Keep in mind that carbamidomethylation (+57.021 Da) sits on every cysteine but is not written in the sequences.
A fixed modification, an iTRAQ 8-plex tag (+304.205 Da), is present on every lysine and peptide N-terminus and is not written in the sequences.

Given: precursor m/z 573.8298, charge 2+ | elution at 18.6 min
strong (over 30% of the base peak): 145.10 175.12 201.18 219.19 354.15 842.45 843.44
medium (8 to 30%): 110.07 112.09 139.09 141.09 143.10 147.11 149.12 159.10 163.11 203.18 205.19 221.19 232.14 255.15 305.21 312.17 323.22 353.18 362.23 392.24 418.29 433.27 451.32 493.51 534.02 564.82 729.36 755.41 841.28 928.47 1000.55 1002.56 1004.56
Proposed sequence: SQGLQGPR
How sure: long shot
Ion assignments: imm. R-NH3 = 112.09, y1 = 175.12, y2-NH3 = 255.15, y3-NH3 = 312.17, b1 = 392.24, prec-H2O++ = 564.82, y7 = 755.41

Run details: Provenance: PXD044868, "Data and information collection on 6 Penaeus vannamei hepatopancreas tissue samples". Organism(s): Penaeus vannamei. Recorded for this sample: material: hepatopancreas; treatment: white spot syndrome virus infection; time: 12 h post infection. Peptides were generated by digestion with trypsin. What were the spectra measured on? Q Exactive HF.